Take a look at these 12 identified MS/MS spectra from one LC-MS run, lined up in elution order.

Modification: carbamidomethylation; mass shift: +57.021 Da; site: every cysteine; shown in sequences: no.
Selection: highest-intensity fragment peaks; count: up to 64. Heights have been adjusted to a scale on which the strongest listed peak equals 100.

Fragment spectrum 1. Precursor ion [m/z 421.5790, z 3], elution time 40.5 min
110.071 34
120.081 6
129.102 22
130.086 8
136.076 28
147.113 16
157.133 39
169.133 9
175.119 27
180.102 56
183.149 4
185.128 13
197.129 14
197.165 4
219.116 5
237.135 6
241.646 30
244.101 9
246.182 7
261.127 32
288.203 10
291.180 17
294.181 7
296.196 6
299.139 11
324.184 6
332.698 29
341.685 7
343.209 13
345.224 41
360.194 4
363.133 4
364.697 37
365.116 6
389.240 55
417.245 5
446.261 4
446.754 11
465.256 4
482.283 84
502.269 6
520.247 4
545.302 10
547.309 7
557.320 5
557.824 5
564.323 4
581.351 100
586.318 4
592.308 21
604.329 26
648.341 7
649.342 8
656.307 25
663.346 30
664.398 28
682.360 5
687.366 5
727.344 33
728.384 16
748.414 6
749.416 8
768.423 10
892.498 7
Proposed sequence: KIEPLHQEIR
Reliability: strong, 90%
Formula: C56H95N17O16; Matched intensity: 11%; Measured neutral mass: 1261.715 Da
Fragment matches:
110.071 34 imm H
120.081 6 none
129.102 22 none
130.086 8 none
136.076 28 none
147.113 16 none
157.133 39 none
169.133 9 none
175.119 27 y1
180.102 56 none
183.149 4 none
185.128 13 none
197.129 14 none
197.165 4 none
219.116 5 none
237.135 6 none
241.646 30 none
244.101 9 none
246.182 7 none
261.127 32 none
288.203 10 y2
291.180 17 none
294.181 7 none
296.196 6 none
299.139 11 none
324.184 6 none
332.698 29 none
341.685 7 y5^2+
343.209 13 none
345.224 41 none
360.194 4 none
363.133 4 none
364.697 37 none
365.116 6 none
389.240 55 none
417.245 5 y3
446.261 4 none
446.754 11 y7^2+
465.256 4 none
482.283 84 none
502.269 6 y8-H2O^2+
520.247 4 none
545.302 10 y4
547.309 7 none
557.320 5 none
557.824 5 none
564.323 4 none
581.351 100 none
586.318 4 none
592.308 21 none
604.329 26 none
648.341 7 none
649.342 8 none
656.307 25 none
663.346 30 none
664.398 28 none
682.360 5 y5
687.366 5 none
727.344 33 none
728.384 16 none
748.414 6 none
749.416 8 none
768.423 10 none
892.498 7 y7
Probable co-eluting peptide: IM(ox)VHGLR (2+, m/z 421.24): 261.127 -> b2, 345.224 -> y3, 360.194 -> b3, 482.283 -> y4, 581.351 -> y5, 728.384 -> y6

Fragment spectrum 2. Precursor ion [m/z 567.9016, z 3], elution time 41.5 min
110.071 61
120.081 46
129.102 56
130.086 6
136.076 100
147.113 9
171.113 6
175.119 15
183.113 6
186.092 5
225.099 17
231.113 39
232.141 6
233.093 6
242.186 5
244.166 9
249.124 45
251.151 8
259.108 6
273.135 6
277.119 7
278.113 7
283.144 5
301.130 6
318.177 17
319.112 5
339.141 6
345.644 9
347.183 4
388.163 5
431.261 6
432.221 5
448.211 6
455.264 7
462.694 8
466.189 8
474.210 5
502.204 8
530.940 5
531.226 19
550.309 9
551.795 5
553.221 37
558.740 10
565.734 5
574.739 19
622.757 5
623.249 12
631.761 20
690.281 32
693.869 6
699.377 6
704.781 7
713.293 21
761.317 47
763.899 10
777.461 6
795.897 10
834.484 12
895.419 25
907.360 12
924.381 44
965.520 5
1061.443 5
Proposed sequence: EFYNSHYAHSCMR
Reliability: very strong, 99%
Formula: C73H100N22O22S2; Matched intensity: 66%; Measured neutral mass: 1700.683 Da
Fragment matches:
110.071 61 imm H
120.081 46 imm F
129.102 56 none
130.086 6 none
136.076 100 imm Y
147.113 9 none
171.113 6 none
175.119 15 y1
183.113 6 none
186.092 5 none
225.099 17 int SH
231.113 39 none
232.141 6 none
233.093 6 none
242.186 5 none
244.166 9 none
249.124 45 a2
251.151 8 none
259.108 6 b2-H2O
273.135 6 int HY-CO
277.119 7 b2
278.113 7 int YN
283.144 5 none
301.130 6 int HY
318.177 17 none
319.112 5 none
339.141 6 int NSH
345.644 9 y5^2+
347.183 4 none
388.163 5 int SHY
431.261 6 none
432.221 5 none
448.211 6 none
455.264 7 none
462.694 8 y7^2+
466.189 8 y3
474.210 5 none
502.204 8 int YNSH
530.940 5 none
531.226 19 y8^2+
550.309 9 none
551.795 5 none
553.221 37 y4
558.740 10 none
565.734 5 y9-H2O^2+
574.739 19 y9^2+
622.757 5 y10-H2O^2+
623.249 12 b5-H2O
631.761 20 y10^2+
690.281 32 y5
693.869 6 none
699.377 6 none
704.781 7 y11-NH3^2+
713.293 21 y11^2+
761.317 47 y6
763.899 10 none
777.461 6 none
795.897 10 none
834.484 12 none
895.419 25 none
907.360 12 y7-NH3
924.381 44 y7
965.520 5 none
1061.443 5 y8

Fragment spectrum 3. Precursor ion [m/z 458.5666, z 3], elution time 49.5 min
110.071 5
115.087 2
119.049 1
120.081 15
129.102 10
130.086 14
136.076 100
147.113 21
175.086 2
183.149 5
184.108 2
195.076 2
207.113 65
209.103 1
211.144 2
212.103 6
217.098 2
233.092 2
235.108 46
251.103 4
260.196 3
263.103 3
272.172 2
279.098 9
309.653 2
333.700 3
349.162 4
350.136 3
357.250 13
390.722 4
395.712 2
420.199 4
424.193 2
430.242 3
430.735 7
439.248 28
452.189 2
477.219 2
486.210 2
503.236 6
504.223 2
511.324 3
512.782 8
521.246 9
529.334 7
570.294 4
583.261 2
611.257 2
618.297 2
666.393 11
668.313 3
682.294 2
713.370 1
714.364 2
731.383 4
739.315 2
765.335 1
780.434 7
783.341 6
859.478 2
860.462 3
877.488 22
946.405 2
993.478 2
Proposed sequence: AYDFPNHATPIK
Reliability: very strong, 99%
Formula: C64H92N16O18; Matched intensity: 89%; Measured neutral mass: 1372.678 Da
Fragment matches:
110.071 5 imm H
115.087 2 none
119.049 1 none
120.081 15 imm F
129.102 10 y1-H2O
130.086 14 y1-NH3
136.076 100 imm Y
147.113 21 y1
175.086 2 none
183.149 5 int PI-CO
184.108 2 int PN-CO
195.076 2 none
207.113 65 a2
209.103 1 int HA
211.144 2 int PI
212.103 6 int PN
217.098 2 b2-H2O
233.092 2 none
235.108 46 b2
251.103 4 int YD-CO
260.196 3 y2
263.103 3 int DF
272.172 2 none
279.098 9 int YD
309.653 2 none
333.700 3 y6^2+
349.162 4 int PNH
350.136 3 b3
357.250 13 y3
390.722 4 y7^2+
395.712 2 none
420.199 4 int PNHA
424.193 2 int NHAT
430.242 3 y8-H2O^2+
430.735 7 y8-NH3^2+
439.248 28 y8^2+
452.189 2 none
477.219 2 none
486.210 2 none
503.236 6 none
504.223 2 none
511.324 3 y5-H2O
512.782 8 y9^2+
521.246 9 int PNHAT
529.334 7 y5
570.294 4 y10^2+
583.261 2 none
611.257 2 none
618.297 2 int PNHATP
666.393 11 y6
668.313 3 none
682.294 2 none
713.370 1 none
714.364 2 none
731.383 4 none
739.315 2 none
765.335 1 none
780.434 7 y7
783.341 6 none
859.478 2 y8-H2O
860.462 3 y8-NH3
877.488 22 y8
946.405 2 none
993.478 2 none

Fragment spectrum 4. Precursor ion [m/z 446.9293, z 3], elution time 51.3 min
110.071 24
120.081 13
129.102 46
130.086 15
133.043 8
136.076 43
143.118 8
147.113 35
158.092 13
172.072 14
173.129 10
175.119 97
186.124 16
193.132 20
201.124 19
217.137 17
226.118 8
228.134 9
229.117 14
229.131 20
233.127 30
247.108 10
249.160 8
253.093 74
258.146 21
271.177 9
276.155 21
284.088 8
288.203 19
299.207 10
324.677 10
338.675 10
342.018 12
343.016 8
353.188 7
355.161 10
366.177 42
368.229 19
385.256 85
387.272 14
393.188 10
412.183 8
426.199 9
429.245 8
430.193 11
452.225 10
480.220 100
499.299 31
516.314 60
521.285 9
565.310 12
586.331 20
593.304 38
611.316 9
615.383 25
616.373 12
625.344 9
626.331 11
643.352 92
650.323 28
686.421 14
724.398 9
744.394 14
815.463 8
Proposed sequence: GKIPQEAVEVIR
Reliability: very strong, 99%
Formula: C59H103N17O18; Matched intensity: 22%; Measured neutral mass: 1337.766 Da
Fragment matches:
110.071 24 none
120.081 13 none
129.102 46 none
130.086 15 none
133.043 8 none
136.076 43 none
143.118 8 none
147.113 35 none
158.092 13 y1-NH3
172.072 14 none
173.129 10 none
175.119 97 y1
186.124 16 b2
193.132 20 none
201.124 19 none
217.137 17 none
226.118 8 none
228.134 9 none
229.117 14 none
229.131 20 none
233.127 30 none
247.108 10 none
249.160 8 none
253.093 74 none
258.146 21 none
271.177 9 y2-NH3
276.155 21 none
284.088 8 none
288.203 19 y2
299.207 10 b3
324.677 10 none
338.675 10 none
342.018 12 none
343.016 8 none
353.188 7 none
355.161 10 int PQE
366.177 42 none
368.229 19 none
385.256 85 none
387.272 14 y3
393.188 10 none
412.183 8 none
426.199 9 int PQEA
429.245 8 none
430.193 11 none
452.225 10 none
480.220 100 none
499.299 31 none
516.314 60 y4
521.285 9 none
565.310 12 none
586.331 20 none
593.304 38 none
611.316 9 none
615.383 25 y5
616.373 12 none
625.344 9 none
626.331 11 none
643.352 92 none
650.323 28 none
686.421 14 y6
724.398 9 b7
744.394 14 none
815.463 8 y7
Probable co-eluting peptide: DHINLTGSNPLR (3+, m/z 446.24): 253.093 -> b2, 366.177 -> b3, 385.256 -> y3, 480.220 -> b4, 499.299 -> y4, 586.331 -> y5, 593.304 -> b5, 643.352 -> y6

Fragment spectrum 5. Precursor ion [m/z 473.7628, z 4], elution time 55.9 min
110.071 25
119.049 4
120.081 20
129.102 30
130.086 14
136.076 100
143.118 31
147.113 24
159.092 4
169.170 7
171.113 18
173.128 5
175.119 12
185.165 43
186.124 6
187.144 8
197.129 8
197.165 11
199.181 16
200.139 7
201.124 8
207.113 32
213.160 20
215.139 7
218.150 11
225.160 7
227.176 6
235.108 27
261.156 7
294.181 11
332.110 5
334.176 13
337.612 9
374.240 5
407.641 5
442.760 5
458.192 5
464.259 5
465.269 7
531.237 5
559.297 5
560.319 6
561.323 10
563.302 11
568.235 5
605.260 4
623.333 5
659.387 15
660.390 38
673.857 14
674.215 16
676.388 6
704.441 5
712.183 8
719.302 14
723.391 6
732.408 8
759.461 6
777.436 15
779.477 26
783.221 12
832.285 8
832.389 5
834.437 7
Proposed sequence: YAVLVTDDVHPHTLLAK
Reliability: very strong, 99%
Formula: C87H138N22O25; Matched intensity: 41%; Measured neutral mass: 1891.022 Da
Fragment matches:
110.071 25 imm H
119.049 4 none
120.081 20 none
129.102 30 y1-H2O
130.086 14 y1-NH3
136.076 100 imm Y
143.118 31 none
147.113 24 y1
159.092 4 none
169.170 7 none
171.113 18 none
173.128 5 none
175.119 12 none
185.165 43 none
186.124 6 none
187.144 8 none
197.129 8 none
197.165 11 none
199.181 16 none
200.139 7 y2-H2O
201.124 8 y2-NH3
207.113 32 a2
213.160 20 none
215.139 7 none
218.150 11 y2
225.160 7 none
227.176 6 none
235.108 27 b2
261.156 7 none
294.181 11 none
332.110 5 int TDD
334.176 13 b3
337.612 9 none
374.240 5 none
407.641 5 none
442.760 5 none
458.192 5 none
464.259 5 none
465.269 7 none
531.237 5 none
559.297 5 none
560.319 6 none
561.323 10 none
563.302 11 none
568.235 5 none
605.260 4 none
623.333 5 y11^2+
659.387 15 none
660.390 38 none
673.857 14 y12^2+
674.215 16 none
676.388 6 none
704.441 5 none
712.183 8 none
719.302 14 none
723.391 6 y13^2+
732.408 8 none
759.461 6 none
777.436 15 none
779.477 26 y7
783.221 12 none
832.285 8 none
832.389 5 none
834.437 7 none

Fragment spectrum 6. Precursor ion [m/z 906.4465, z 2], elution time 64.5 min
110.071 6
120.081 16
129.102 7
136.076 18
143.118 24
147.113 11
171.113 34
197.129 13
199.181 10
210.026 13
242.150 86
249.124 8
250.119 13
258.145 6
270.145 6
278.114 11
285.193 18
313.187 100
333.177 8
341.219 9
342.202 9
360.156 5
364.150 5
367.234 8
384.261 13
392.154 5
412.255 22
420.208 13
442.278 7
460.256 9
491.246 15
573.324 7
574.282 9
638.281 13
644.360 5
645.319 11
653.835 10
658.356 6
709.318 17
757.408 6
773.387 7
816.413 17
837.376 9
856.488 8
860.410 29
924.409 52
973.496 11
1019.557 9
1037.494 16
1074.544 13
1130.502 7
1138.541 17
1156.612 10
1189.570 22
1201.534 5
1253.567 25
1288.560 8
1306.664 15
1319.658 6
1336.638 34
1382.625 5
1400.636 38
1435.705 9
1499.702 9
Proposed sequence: AVAAVFDTISQAM(ox)ASGEK
Reliability: very strong, 99%
Formula: C77H126N20O28S; Matched intensity: 73%; Measured neutral mass: 1810.878 Da
Fragment matches:
110.071 6 none
120.081 16 imm F
129.102 7 y1-H2O
136.076 18 none
143.118 24 a2
147.113 11 y1
171.113 34 b2
197.129 13 none
199.181 10 none
210.026 13 none
242.150 86 b3
249.124 8 none
250.119 13 none
258.145 6 y2-H2O
270.145 6 none
278.114 11 none
285.193 18 a4
313.187 100 b4
333.177 8 y3
341.219 9 int VAAV
342.202 9 none
360.156 5 none
364.150 5 int FDT
367.234 8 none
384.261 13 a5
392.154 5 none
412.255 22 b5
420.208 13 y4
442.278 7 none
460.256 9 none
491.246 15 y5
573.324 7 none
574.282 9 y6-CH4SO
638.281 13 y6
644.360 5 none
645.319 11 y7-CH4SO
653.835 10 none
658.356 6 none
709.318 17 y7
757.408 6 none
773.387 7 none
816.413 17 none
837.376 9 y8
856.488 8 none
860.410 29 y9-CH4SO
924.409 52 y9
973.496 11 y10-CH4SO
1019.557 9 none
1037.494 16 y10
1074.544 13 y11-CH4SO
1130.502 7 none
1138.541 17 y11
1156.612 10 none
1189.570 22 y12-CH4SO
1201.534 5 none
1253.567 25 y12
1288.560 8 none
1306.664 15 none
1319.658 6 none
1336.638 34 y13-CH4SO
1382.625 5 y13-H2O
1400.636 38 y13
1435.705 9 y14-CH4SO
1499.702 9 y14

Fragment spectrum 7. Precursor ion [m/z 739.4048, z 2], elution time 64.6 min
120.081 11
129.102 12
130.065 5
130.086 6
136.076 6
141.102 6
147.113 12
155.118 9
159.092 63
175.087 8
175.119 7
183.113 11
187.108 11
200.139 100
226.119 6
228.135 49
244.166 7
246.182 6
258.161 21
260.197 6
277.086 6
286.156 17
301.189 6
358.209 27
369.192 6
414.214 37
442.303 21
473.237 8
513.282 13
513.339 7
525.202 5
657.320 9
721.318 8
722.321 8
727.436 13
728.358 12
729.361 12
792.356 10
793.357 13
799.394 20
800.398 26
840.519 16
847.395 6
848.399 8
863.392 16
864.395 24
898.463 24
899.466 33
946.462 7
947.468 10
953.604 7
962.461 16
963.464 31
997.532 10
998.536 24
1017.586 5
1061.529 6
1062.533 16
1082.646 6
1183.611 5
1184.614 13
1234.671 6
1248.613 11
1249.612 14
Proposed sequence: FTM(ox)ELIDVAPVVK
Reliability: strong, 90%
Formula: C68H112N14O20S; Matched intensity: 13%; Measured neutral mass: 1476.795 Da
Fragment matches:
120.081 11 imm F
129.102 12 y1-H2O
130.065 5 none
130.086 6 y1-NH3
136.076 6 none
141.102 6 none
147.113 12 y1
155.118 9 none
159.092 63 none
175.087 8 none
175.119 7 none
183.113 11 none
187.108 11 none
200.139 100 none
226.119 6 none
228.135 49 none
244.166 7 none
246.182 6 y2
258.161 21 none
260.197 6 none
277.086 6 none
286.156 17 none
301.189 6 none
358.209 27 none
369.192 6 none
414.214 37 none
442.303 21 y4
473.237 8 none
513.282 13 none
513.339 7 y5
525.202 5 b4
657.320 9 none
721.318 8 none
722.321 8 none
727.436 13 y7
728.358 12 none
729.361 12 none
792.356 10 none
793.357 13 none
799.394 20 none
800.398 26 none
840.519 16 y8
847.395 6 none
848.399 8 none
863.392 16 none
864.395 24 none
898.463 24 none
899.466 33 none
946.462 7 none
947.468 10 none
953.604 7 y9
962.461 16 none
963.464 31 none
997.532 10 none
998.536 24 none
1017.586 5 none
1061.529 6 none
1062.533 16 none
1082.646 6 y10
1183.611 5 none
1184.614 13 none
1234.671 6 none
1248.613 11 none
1249.612 14 none

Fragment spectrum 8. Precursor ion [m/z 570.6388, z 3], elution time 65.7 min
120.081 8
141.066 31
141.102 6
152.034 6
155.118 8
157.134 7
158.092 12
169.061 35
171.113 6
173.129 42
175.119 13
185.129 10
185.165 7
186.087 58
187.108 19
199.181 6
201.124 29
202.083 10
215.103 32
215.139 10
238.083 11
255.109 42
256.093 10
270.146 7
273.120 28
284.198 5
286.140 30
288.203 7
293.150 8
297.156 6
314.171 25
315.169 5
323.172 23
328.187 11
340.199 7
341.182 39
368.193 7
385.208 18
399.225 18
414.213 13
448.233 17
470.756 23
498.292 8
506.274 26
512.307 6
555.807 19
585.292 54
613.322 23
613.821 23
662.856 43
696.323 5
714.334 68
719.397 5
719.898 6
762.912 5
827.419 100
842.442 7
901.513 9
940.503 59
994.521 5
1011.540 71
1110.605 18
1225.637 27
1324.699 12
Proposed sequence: ANSIVDVALLEHCLR
Reliability: very strong, 99%
Formula: C73H124N22O23S; Matched intensity: 84%; Measured neutral mass: 1708.895 Da
Fragment matches:
120.081 8 none
141.066 31 none
141.102 6 none
152.034 6 none
155.118 8 none
157.134 7 int AL-CO
158.092 12 a2
169.061 35 b2-NH3
171.113 6 int VA
173.129 42 int SI-CO
175.119 13 y1
185.129 10 int AL
185.165 7 none
186.087 58 b2
187.108 19 int VD-CO
199.181 6 none
201.124 29 int SI
202.083 10 int NS
215.103 32 int VD
215.139 10 none
238.083 11 none
255.109 42 b3-H2O
256.093 10 b3-NH3
270.146 7 none
273.120 28 b3
284.198 5 int VAL
286.140 30 int DVA
288.203 7 y2
293.150 8 y4^2+
297.156 6 none
314.171 25 int VDV
315.169 5 none
323.172 23 none
328.187 11 int IVD
340.199 7 none
341.182 39 none
368.193 7 b4-H2O
385.208 18 int VDVA
399.225 18 int DVAL
414.213 13 y6^2+
448.233 17 y3
470.756 23 y7^2+
498.292 8 none
506.274 26 y8^2+
512.307 6 none
555.807 19 y9^2+
585.292 54 y4
613.322 23 y10^2+
613.821 23 y10^2+ 13C
662.856 43 y11^2+
696.323 5 y5-H2O
714.334 68 y5
719.397 5 y12^2+
719.898 6 y12^2+ 13C
762.912 5 y13^2+
827.419 100 y6
842.442 7 none
901.513 9 none
940.503 59 y7
994.521 5 y8-NH3
1011.540 71 y8
1110.605 18 y9
1225.637 27 y10
1324.699 12 y11

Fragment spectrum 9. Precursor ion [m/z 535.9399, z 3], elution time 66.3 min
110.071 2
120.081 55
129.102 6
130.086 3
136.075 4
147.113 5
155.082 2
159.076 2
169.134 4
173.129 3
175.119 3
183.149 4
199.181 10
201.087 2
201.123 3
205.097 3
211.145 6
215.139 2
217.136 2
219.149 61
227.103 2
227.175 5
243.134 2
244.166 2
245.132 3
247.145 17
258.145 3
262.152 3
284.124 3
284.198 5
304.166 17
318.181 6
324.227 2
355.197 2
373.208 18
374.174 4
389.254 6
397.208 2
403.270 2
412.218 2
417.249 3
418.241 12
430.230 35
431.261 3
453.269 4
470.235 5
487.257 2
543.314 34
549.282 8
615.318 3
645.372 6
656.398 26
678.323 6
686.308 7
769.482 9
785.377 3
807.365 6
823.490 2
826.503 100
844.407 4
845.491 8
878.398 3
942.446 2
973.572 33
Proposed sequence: LMEIQLAEEMGVSR
Reliability: strong, 90%
Formula: C67H116N18O23S2; Matched intensity: 9%; Measured neutral mass: 1604.798 Da
Fragment matches:
110.071 2 none
120.081 55 none
129.102 6 none
130.086 3 none
136.075 4 none
147.113 5 none
155.082 2 none
159.076 2 none
169.134 4 none
173.129 3 none
175.119 3 y1
183.149 4 none
199.181 10 none
201.087 2 none
201.123 3 none
205.097 3 none
211.145 6 none
215.139 2 none
217.136 2 a2
219.149 61 none
227.103 2 none
227.175 5 none
243.134 2 none
244.166 2 none
245.132 3 b2
247.145 17 none
258.145 3 none
262.152 3 y2
284.124 3 none
284.198 5 none
304.166 17 none
318.181 6 none
324.227 2 none
355.197 2 none
373.208 18 none
374.174 4 b3
389.254 6 none
397.208 2 none
403.270 2 none
412.218 2 none
417.249 3 none
418.241 12 y4
430.230 35 none
431.261 3 none
453.269 4 none
470.235 5 none
487.257 2 b4
543.314 34 none
549.282 8 y5
615.318 3 b5
645.372 6 none
656.398 26 none
678.323 6 y6
686.308 7 none
769.482 9 none
785.377 3 none
807.365 6 y7
823.490 2 none
826.503 100 none
844.407 4 none
845.491 8 none
878.398 3 y8
942.446 2 none
973.572 33 none

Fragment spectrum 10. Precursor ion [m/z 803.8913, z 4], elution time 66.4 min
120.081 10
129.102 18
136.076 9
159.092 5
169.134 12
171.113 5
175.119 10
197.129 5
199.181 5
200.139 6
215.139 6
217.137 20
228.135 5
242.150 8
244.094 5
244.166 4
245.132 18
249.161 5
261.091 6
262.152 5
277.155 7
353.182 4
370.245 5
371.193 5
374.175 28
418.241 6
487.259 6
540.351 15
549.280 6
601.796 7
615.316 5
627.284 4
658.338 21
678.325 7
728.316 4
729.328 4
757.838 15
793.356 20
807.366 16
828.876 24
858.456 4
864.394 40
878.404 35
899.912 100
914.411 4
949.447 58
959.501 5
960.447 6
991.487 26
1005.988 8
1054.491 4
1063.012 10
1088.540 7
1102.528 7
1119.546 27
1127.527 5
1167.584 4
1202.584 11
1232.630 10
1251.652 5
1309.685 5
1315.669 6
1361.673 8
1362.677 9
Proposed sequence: KLQGIGCTTENLVAAAAGEREEWTSMYAR
Reliability: very strong, 99%
Formula: C136H218N40O46S2; Matched intensity: 55%; Measured neutral mass: 3211.536 Da
Fragment matches:
120.081 10 none
129.102 18 none
136.076 9 imm Y
159.092 5 imm W
169.134 12 none
171.113 5 int GI
175.119 10 y1
197.129 5 none
199.181 5 none
200.139 6 int NL-CO
215.139 6 none
217.137 20 none
228.135 5 int NL
242.150 8 int LQ
244.094 5 int EN
244.166 4 none
245.132 18 none
249.161 5 none
261.091 6 none
262.152 5 none
277.155 7 none
353.182 4 none
370.245 5 b3
371.193 5 none
374.175 28 none
418.241 6 none
487.259 6 none
540.351 15 b5
549.280 6 none
601.796 7 b11^2+
615.316 5 none
627.284 4 none
658.338 21 b12^2+
678.325 7 none
728.316 4 none
729.328 4 y11^2+
757.838 15 y12^2+
793.356 20 y13^2+
807.366 16 none
828.876 24 y14^2+
858.456 4 b8
864.394 40 y15^2+
878.404 35 none
899.912 100 y16^2+
914.411 4 y7
949.447 58 y17^2+
959.501 5 b9
960.447 6 none
991.487 26 none
1005.988 8 y18^2+
1054.491 4 y19-NH3^2+
1063.012 10 y19^2+
1088.540 7 b10
1102.528 7 none
1119.546 27 none
1127.527 5 y20^2+
1167.584 4 none
1202.584 11 b11
1232.630 10 none
1251.652 5 none
1309.685 5 none
1315.669 6 b12
1361.673 8 none
1362.677 9 none

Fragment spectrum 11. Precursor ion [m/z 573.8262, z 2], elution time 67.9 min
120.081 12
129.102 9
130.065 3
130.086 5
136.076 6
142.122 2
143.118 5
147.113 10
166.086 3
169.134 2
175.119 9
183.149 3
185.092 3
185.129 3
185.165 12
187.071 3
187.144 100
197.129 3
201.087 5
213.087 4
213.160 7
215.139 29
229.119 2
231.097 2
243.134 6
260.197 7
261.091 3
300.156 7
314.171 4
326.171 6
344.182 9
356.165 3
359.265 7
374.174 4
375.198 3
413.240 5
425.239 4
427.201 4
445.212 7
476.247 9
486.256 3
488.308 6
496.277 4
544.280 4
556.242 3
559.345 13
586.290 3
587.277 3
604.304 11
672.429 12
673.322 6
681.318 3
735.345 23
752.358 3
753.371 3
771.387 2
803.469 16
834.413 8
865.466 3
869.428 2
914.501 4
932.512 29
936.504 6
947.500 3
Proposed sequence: TLEMLAEVIK
Reliability: very strong, 99%
Formula: C51H91N11O16S; Matched intensity: 66%; Measured neutral mass: 1145.638 Da
Fragment matches:
120.081 12 none
129.102 9 y1-H2O
130.065 3 none
130.086 5 y1-NH3
136.076 6 none
142.122 2 none
143.118 5 none
147.113 10 y1
166.086 3 none
169.134 2 none
175.119 9 none
183.149 3 none
185.092 3 none
185.129 3 int LA
185.165 12 int VI-CO
187.071 3 none
187.144 100 a2
197.129 3 b2-H2O
201.087 5 int AE
213.087 4 none
213.160 7 int VI
215.139 29 b2
229.119 2 int EV
231.097 2 none
243.134 6 int LE
260.197 7 y2
261.091 3 int EM
300.156 7 int AEV
314.171 4 int LAE
326.171 6 b3-H2O
344.182 9 b3
356.165 3 int LEM-H2O
359.265 7 y3
374.174 4 int LEM
375.198 3 none
413.240 5 int LAEV
425.239 4 none
427.201 4 none
445.212 7 int EMLA
476.247 9 none
486.256 3 none
488.308 6 y4
496.277 4 none
544.280 4 none
556.242 3 none
559.345 13 y5
586.290 3 none
587.277 3 none
604.304 11 none
672.429 12 y6
673.322 6 none
681.318 3 none
735.345 23 none
752.358 3 none
753.371 3 none
771.387 2 none
803.469 16 y7
834.413 8 none
865.466 3 none
869.428 2 none
914.501 4 y8-H2O
932.512 29 y8
936.504 6 none
947.500 3 none

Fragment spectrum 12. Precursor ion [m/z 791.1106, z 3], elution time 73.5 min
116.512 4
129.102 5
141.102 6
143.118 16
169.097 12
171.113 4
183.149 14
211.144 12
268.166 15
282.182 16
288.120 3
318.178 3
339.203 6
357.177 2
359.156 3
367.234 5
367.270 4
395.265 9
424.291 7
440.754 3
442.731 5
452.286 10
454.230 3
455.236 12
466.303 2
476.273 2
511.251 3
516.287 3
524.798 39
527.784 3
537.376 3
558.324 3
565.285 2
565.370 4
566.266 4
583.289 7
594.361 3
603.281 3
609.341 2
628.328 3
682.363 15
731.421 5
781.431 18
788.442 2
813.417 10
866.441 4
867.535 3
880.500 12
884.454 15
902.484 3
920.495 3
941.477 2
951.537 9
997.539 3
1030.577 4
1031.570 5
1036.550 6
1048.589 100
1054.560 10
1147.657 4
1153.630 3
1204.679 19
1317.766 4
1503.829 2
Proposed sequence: GIPLALMTADALGVPAVVVQHGNK
Reliability: very strong, 99%
Formula: C106H179N29O30S; Matched intensity: 82%; Measured neutral mass: 2370.310 Da
Fragment matches:
116.512 4 none
129.102 5 y1-H2O
141.102 6 int PA-CO
143.118 16 a2
169.097 12 int PA
171.113 4 b2
183.149 14 int IP-CO
211.144 12 int IP
268.166 15 b3
282.182 16 int PLA
288.120 3 int TAD
318.178 3 y3
339.203 6 none
357.177 2 int DALG
359.156 3 int TADA
367.234 5 int LGVP
367.270 4 none
395.265 9 int IPLA
424.291 7 a5
440.754 3 y8^2+
442.731 5 none
452.286 10 b5
454.230 3 none
455.236 12 y4
466.303 2 int PAVVV
476.273 2 y9^2+
511.251 3 none
516.287 3 y10-NH3^2+
524.798 39 y10^2+
527.784 3 none
537.376 3 a6
558.324 3 none
565.285 2 none
565.370 4 b6
566.266 4 y5-NH3
583.289 7 y5
594.361 3 int PAVVVQ
603.281 3 none
609.341 2 none
628.328 3 none
682.363 15 y6
731.421 5 none
781.431 18 y7
788.442 2 none
813.417 10 none
866.441 4 none
867.535 3 none
880.500 12 y8
884.454 15 none
902.484 3 none
920.495 3 none
941.477 2 none
951.537 9 y9
997.539 3 none
1030.577 4 none
1031.570 5 y10-NH3
1036.550 6 b11-H2O
1048.589 100 y10
1054.560 10 b11
1147.657 4 y11
1153.630 3 none
1204.679 19 y12
1317.766 4 y13
1503.829 2 y15

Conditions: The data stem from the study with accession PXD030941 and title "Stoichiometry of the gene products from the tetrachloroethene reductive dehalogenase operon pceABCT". Sample source (organism): Dehalobacter restrictus. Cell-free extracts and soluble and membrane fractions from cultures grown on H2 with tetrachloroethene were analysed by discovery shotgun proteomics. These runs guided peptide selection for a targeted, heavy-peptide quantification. Peptides were generated by digestion with trypsin. The mass spectrometer used was Orbitrap Exploris 480, with HCD as the fragmentation method.